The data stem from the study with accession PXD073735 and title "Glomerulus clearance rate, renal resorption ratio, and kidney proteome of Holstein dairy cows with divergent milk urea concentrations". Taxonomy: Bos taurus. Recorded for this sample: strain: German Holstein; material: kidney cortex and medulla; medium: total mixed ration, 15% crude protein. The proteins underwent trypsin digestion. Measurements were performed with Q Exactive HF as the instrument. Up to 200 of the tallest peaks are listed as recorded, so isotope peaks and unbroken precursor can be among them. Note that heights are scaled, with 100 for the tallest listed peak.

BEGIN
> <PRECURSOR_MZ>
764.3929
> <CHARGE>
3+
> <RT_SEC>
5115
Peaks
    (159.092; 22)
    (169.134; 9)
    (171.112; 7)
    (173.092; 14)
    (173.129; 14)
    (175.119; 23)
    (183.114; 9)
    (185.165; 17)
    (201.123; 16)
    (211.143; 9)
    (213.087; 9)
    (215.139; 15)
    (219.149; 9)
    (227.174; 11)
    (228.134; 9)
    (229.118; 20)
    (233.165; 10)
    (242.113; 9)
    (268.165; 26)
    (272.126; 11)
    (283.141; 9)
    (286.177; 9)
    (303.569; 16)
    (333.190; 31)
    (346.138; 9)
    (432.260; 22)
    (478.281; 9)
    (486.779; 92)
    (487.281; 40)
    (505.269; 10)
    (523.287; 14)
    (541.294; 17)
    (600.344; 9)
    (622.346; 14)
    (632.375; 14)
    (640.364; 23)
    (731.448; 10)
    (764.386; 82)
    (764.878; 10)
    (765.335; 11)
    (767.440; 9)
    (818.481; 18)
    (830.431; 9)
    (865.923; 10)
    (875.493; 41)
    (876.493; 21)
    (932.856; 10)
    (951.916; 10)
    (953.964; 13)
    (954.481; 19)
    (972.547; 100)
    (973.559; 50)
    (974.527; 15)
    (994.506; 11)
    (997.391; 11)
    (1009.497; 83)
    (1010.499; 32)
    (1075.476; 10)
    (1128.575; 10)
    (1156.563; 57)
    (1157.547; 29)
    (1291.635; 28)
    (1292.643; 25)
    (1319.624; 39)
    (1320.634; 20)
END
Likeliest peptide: ATLVC[Propionamide]LISDFYPGSVTVVWK with a sodium ion in place of a proton (+21.982 Da); the site is not settled
Chance of being right: 90%
Neutral mass: 2290.157 Da
Assigned peaks:
972.547 y(9)+
486.779 y(9)++
1009.497 b(9)+
1156.563 b(10)+
875.493 y(8)+
487.281 y(9)++ iso1
1319.624 b(11)+
1010.499 b(9)+ iso1
333.190 y(2)+
1291.635 a(11)+
268.165 b(3)-H2O+
1292.643 a(11)+ iso1
159.092 imm(W)
432.260 y(3)+
876.493 y(8)+ iso1
1320.634 b(11)+ iso1
818.481 y(7)+
541.294 int(PGSVTV)
201.123 int(IS)
215.139 int(TL)
632.375 y(5)+
173.092 b(2)+
173.129 int(IS-CO)
953.964 y(16)++
227.174 int(LI)
994.506 y(17)-H2O++
1128.575 a(10)+
731.448 y(6)+
242.113 int(PGS)
767.440 b(7)-H2O+
286.177 b(3)+
183.114 int(IS-H2O)